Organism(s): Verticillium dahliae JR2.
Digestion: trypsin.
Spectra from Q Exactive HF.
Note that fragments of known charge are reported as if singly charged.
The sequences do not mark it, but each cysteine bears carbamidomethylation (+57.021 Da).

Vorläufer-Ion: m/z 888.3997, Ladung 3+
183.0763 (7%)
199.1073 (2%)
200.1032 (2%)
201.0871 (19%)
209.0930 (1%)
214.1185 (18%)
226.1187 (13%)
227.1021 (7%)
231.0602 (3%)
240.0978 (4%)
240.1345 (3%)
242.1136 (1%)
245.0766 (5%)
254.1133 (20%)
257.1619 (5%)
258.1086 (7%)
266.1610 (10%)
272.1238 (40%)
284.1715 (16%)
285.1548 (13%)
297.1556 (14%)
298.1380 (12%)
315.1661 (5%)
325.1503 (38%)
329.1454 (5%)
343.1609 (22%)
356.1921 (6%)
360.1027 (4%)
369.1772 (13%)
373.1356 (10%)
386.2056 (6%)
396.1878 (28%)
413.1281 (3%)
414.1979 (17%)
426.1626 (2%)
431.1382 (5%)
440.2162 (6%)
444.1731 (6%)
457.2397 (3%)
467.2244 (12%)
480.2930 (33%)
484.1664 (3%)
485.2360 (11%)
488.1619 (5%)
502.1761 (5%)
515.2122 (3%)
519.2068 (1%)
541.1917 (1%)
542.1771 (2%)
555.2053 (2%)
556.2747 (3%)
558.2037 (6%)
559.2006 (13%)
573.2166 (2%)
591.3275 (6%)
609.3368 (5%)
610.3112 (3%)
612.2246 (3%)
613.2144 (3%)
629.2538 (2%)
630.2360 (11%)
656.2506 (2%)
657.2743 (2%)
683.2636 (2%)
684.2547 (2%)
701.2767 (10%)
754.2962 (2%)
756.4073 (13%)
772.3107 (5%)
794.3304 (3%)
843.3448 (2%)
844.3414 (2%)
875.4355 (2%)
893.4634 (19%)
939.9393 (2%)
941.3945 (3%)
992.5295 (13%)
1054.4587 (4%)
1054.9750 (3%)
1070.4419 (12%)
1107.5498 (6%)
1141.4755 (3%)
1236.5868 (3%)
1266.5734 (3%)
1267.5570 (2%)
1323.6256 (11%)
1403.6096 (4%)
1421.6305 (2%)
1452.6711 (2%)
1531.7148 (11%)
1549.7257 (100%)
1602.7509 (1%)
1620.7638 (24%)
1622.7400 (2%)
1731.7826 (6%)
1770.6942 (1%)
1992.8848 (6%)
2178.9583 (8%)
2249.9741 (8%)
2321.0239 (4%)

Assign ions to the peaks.
  183.08 b2-H2O
  199.11 internal PE-CO
  200.10 internal QA
  201.09 b2
  209.09 internal PE-H2O
  214.12 internal AAA
  227.10 internal PE
  231.06 internal DD
  240.10 internal EQ-H2O
  245.08 internal DE
  254.11 b3-H2O
  258.11 internal EQ
  266.16 y2-H2O
  272.12 b3
  284.17 y2
  285.15 internal AAAA
  297.16 internal QAP
  298.14 internal APE
  315.17 a4
  325.15 b4-H2O
  329.15 internal EQA
  343.16 b4
  360.10 internal DDE
  373.14 internal DEQ
  386.21 a5
  396.19 b5-H2O
  414.20 b5
  431.14 internal ADDE
  444.17 internal DEQA
  457.24 a6
  467.22 b6-H2O
  480.29 y4
  485.24 b6
  488.16 internal DDEQ
  556.27 b7
  558.20 internal PESED
  591.33 y5-H2O
  609.34 y5
  657.27 internal PESEDV
  756.41 y6
  893.46 y7
  992.53 y8
  1054.46 y18++
  1107.55 y9
  1236.59 y10
  1267.56 y24++
  1323.63 y11
  1452.67 y12
  1531.71 y13-H2O
  1549.73 y13
  1602.75 y14-H2O
  1620.76 y14
  1731.78 y15-NH3
  1992.88 y17
  2178.96 y19
  2249.97 y20
  2321.02 y21

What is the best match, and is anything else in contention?
EAAAAAADDEQAPESEDVHFEPVHK, probability 99%

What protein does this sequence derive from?
RanBD1 domain-containing protein (VDGE_09691, A0A444S7I3), residues 816 to 840; it is shared, with other genes numbering 1.

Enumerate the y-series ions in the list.
y2, y4, y5, y6, y7, y8, y9, y10, y11, y12, y13, y14, y17, y18, y19, y20, y21 and y24.

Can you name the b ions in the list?
b2, b3, b4, b5, b6 and b7.